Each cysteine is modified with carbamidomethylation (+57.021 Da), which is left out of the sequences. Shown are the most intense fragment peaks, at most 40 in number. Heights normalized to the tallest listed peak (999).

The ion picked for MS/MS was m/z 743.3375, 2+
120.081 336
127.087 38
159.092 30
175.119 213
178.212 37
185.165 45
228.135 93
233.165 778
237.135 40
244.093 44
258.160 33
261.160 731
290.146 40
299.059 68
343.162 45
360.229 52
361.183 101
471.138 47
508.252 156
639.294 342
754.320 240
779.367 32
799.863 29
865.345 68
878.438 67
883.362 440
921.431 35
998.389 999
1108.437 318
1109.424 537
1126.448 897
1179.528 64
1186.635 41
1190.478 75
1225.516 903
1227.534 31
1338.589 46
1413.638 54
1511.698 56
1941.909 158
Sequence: FLVQDEDMFADR
How sure: 0.99
Mods: none; Calculated mass: 1484.6606 Da; Precursor mass error: -0.1 ppm; Bond coverage: 11 of 11; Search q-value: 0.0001; Source protein: 1-phosphatidylinositol 4,5-bisphosphate phosphodiesterase gamma (LOC113505041, A0A7E5WSW5)
What each peak is: 175.12: y1; 290.15: y2; 361.18: y3; 508.25: y4; 639.29: y5; 754.32: y6; 883.36: y7; 998.39: y8; 1126.45: y9; 1225.52: y10; 1338.59: y11; 261.16: b2; 360.23: b3; 865.35: y7-H2O; 1108.44: y9-H2O; 1109.42: y9-NH3; 233.17: a2; 228.14: VQ internal; 244.09: QD internal; 343.16: VQD internal; 120.08: imm F

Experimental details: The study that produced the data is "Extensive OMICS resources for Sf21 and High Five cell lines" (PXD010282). The study covers Spodoptera frugiperda and Trichoplusia ni. Experimental condition: strain: High Five; material: cells; extract: tryptic peptides, high pH reversed-phase prefractionated; method: MaxQuant Andromeda peak list, HCD FTMS. Proteins were subjected to digestion with trypsin. These are deconvoluted peaks, so an ion of higher charge, the precursor included, can appear at its 1+ m/z.